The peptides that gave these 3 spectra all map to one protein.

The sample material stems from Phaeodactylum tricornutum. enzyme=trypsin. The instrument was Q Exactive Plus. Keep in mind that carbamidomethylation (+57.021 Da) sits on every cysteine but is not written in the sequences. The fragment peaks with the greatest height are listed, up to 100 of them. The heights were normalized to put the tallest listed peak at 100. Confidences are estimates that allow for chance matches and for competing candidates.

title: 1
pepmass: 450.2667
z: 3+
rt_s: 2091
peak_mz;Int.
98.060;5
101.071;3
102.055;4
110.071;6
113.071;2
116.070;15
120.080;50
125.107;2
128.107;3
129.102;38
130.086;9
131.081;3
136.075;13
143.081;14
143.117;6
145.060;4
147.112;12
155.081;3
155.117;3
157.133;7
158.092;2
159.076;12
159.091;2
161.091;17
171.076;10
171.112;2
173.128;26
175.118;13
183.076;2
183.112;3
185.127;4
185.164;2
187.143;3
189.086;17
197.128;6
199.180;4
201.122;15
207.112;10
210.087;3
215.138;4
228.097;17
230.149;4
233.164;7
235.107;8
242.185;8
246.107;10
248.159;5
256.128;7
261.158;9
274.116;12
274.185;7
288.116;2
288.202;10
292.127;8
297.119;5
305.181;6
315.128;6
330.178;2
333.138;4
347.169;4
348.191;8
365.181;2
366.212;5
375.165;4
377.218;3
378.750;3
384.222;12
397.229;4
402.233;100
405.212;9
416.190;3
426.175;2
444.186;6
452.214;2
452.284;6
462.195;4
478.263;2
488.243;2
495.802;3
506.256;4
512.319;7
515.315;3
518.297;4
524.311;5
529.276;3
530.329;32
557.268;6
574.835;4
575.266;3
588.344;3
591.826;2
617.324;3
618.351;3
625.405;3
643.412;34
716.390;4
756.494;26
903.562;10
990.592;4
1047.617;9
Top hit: ISTGSFLIKPGTK
ID confidence: high, 99%
Fragment annotation: 402.233 (y4); 120.080 (imm. F); 129.102 (y1-H2O); 643.412 (y6); 530.329 (y5); 173.128 (a2); 756.494 (y7); 228.097 (int(STG-H2O)); 189.086 (int(ST)); 161.091 (int(ST-CO)); 201.122 (b2); 116.070 (y2-NH3++); 384.222 (y4-H2O); 147.112 (y1); 159.076 (int(TG)); 274.116 (int(GSF-H2O)); 903.562 (y8); 171.076 (int(ST-H2O)); 246.107 (int(STG)); 207.112 (int(SF-CO)); 405.212 (int(GSFL)); 130.086 (y1-NH3); 261.158 (int(FL)); 1047.617 (y10); 242.185 (int(IK)); 292.127 (int(GSF)); 235.107 (int(SF)); 348.191 (int(SFL)); 233.164 (int(FL-CO)); 256.128 (int(PGT)); 512.319 (y5-H2O); 305.181 (y3); 452.284 (y8++); 524.311 (y10++); 248.159 (y2); 990.592 (y9); 230.149 (y2-H2O); 333.138 (int(STGS)); 145.060 (int(GS)); 574.835 (y11++); 131.081 (int(TG-CO)); 378.750 (y7++); 183.112 (b2-H2O); 495.802 (y9++); 625.405 (y6-H2O); 618.351 (y12++); 155.081 (int(PG)); 330.178 (int(SFL-H2O))

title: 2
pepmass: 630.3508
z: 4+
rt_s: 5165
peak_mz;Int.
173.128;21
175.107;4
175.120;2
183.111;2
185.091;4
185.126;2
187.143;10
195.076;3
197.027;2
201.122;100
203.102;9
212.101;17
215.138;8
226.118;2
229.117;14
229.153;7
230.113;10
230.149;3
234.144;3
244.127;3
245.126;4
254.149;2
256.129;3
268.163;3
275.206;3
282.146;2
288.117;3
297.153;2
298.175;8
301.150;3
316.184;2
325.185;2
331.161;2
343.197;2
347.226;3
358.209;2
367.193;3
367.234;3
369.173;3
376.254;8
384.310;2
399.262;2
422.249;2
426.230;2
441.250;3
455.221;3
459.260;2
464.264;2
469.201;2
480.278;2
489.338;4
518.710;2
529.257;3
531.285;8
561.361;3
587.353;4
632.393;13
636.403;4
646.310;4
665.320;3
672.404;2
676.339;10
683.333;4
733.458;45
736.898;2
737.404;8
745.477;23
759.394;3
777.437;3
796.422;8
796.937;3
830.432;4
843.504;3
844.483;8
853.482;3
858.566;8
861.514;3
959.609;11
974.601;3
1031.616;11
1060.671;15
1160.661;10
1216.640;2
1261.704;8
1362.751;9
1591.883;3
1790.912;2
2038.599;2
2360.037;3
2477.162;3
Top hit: DIGTAAATILTQTTEGLQPFLTKK
ID confidence: high, 99%
Fragment annotation: 201.122 (a2); 733.458 (y6); 212.101 (int(TQ-H2O)); 229.117 (b2); 1031.616 (y9); 230.113 (int(TQ)); 187.143 (int(TI-CO)); 1160.661 (y10); 1362.751 (y12); 531.285 (y14+++); 737.404 (y13-NH3++); 376.254 (y3); 844.483 (y7-NH3); 1261.704 (y11); 215.138 (int(TI)); 796.422 (b9-H2O); 489.338 (y4); 636.403 (y5); 587.353 (int(PFLTK)); 683.333 (b8-H2O); 245.126 (int(PF)); 529.257 (b6); 367.234 (y6++); 275.206 (y2); 974.601 (y8); 1591.883 (y14); 301.150 (int(GTAA)); 244.127 (int(TAA)); 861.514 (y7); 369.173 (b4-H2O); 230.149 (int(TK)); 288.117 (int(TEG)); 843.504 (y7-H2O); 343.197 (int(LTQ)); 331.161 (int(TQT)); 736.898 (y13-H2O++); 358.209 (int(PFL)); 422.249 (y7-H2O++); 226.118 (int(QP)); 459.260 (int(PFLT)); 325.185 (int(LTQ-H2O))
Probably co-isolated: TTLTAAITATLALDGGAQAK [z=3] - 203.102 (b2); 316.184 (b3); 646.310 (y7); 759.394 (y8); 830.432 (y9); 1216.640 (y13)

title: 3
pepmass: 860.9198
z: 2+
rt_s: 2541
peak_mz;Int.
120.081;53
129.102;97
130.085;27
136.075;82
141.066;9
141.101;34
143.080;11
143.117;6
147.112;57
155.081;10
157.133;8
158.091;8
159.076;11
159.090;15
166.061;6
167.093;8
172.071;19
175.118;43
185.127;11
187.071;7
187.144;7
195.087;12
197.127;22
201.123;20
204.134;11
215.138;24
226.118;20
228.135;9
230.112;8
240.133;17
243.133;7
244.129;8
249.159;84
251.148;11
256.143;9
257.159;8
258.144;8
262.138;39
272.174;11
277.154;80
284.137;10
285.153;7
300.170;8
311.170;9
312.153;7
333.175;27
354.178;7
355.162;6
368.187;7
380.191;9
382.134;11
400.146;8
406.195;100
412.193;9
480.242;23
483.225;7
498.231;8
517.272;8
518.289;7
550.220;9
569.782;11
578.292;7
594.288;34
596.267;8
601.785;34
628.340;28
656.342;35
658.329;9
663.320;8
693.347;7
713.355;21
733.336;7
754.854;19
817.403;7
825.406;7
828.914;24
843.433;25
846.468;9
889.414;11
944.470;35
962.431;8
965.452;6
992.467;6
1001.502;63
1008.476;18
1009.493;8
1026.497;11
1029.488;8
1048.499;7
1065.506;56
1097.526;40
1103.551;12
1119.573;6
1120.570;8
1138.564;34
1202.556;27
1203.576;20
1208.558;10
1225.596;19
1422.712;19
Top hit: YIEIHGPAM(ox)VNFADK
ID confidence: high, 99%
Fragment annotation: 406.195 (b3); 129.102 (y1-H2O); 249.159 (a2); 136.075 (imm. Y); 277.154 (b2); 1001.502 (y10-CH4SO); 147.112 (y1); 1065.506 (y10); 120.081 (imm. F); 262.138 (y2); 656.342 (b5); 594.288 (y5); 601.785 (y11++); 1138.564 (y11-CH4SO); 628.340 (a5); 1202.556 (y11); 130.085 (y1-NH3); 333.175 (y3); 215.138 (int(IE-CO)); 828.914 (parent-CH4SO++); 480.242 (y4); 713.355 (b6); 226.118 (int(GPA)); 1008.476 (y9); 195.087 (int(HG)); 569.782 (y11-CH4SO++); 251.148 (int(IH)); 159.076 (int(AD-CO)); 155.081 (int(GP)); 380.191 (int(EIH)); 658.329 (y12++); 167.093 (int(HG-CO)); 244.129 (y2-H2O); 187.071 (int(AD)); 693.347 (y6); 243.133 (int(IE))

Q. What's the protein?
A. NmrA-like domain-containing protein (PTTT1_LOCUS7629, A0A8J9S3J2).

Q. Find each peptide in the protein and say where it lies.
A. ISTGSFLIKPGTK (111-123), DIGTAAATILTQTTEGLQPFLTKK (187-210), YIEIHGPAMVNFADK (211-225).

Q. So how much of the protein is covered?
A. Together they cover 52 out of 325 residues (16%).